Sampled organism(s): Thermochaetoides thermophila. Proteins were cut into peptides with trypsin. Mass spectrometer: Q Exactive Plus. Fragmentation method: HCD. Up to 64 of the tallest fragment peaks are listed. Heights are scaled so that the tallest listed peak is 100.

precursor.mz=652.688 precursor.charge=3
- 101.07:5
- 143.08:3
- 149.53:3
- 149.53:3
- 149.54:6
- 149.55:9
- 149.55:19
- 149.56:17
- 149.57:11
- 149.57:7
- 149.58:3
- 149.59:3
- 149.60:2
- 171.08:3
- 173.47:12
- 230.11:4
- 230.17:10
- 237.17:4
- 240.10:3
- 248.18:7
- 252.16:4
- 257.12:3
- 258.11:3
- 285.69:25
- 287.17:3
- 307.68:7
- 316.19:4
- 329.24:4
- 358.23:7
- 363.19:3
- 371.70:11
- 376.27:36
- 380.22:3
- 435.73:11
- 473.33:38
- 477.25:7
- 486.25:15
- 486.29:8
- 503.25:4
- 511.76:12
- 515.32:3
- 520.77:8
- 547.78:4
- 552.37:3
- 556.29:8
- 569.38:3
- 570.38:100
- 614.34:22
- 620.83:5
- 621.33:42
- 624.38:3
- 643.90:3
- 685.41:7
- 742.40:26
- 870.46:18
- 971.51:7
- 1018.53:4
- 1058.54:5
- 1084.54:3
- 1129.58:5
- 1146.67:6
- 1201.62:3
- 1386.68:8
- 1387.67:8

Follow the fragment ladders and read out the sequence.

The precursor m/z of 652.688 at charge 3+ translates to a neutral mass of 1955.042 Da.

For the y series, read from the C-terminus and start from water plus a proton (19.018):
y1 376.27: +357.25 = K(+229.16)
y2 473.33: +97.06 = P
y3 570.38: +97.05 = P
y4 685.41: +115.03 = D
Step from the final y ion to the whole peptide (MH+): 1270.64 = a gap, not read here

b series | from N-terminus | start H+ (1.007):
b1 358.23: +357.22 = Q with the terminal +229.16
b2 486.29: +128.06 = Q
b3 614.34: +128.05 = Q
b4 742.40: +128.06 = Q
b5 870.46: +128.06 = Q
b6 971.51: +101.05 = T
b7 1058.54: +87.03 = S
b8 1129.58: +71.04 = A
b 1386.68: +257.10 = a gap (could be A + W, or C(+57.02) + P, or E + Q, in either order)
Beyond the last b ion, up to the whole peptide (MH+, less water): 551.36 = a gap, not read here

The complement of y 685.41 lies 142.07 from b 1129.58: maybe A + A

What the steps support is [TMT6plex]-QQQQQTSA<142.07>DPPK[TMT6plex]; they leave the rest open.

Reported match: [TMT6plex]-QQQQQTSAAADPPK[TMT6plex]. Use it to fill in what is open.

142.07 = AA (calculated 142.074)
Total: 1955.048 Da calculated, 1955.042 Da from the precursor.

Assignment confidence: 0.99
Assigned peaks: 570.38 [y3], 473.33 [y2], 376.27 [y1], 742.40 [b4], 285.69 [y3++], 614.34 [b3], 870.46 [b5], 230.17 [intact tag], 1387.67 [b11 M+1], 1386.68 [b11], 486.29 [b2], 971.51 [b6], 358.23 [b1], 685.41 [y4], 1058.54 [b7], 101.07 [Imm-Q], 1129.58 [b8], 230.11 [int(QT)], 237.17 [y2++], 258.11 [int(AAD)], 143.08 [int(AA)], 552.37 [y3-H2O], 257.12 [int(QQ)]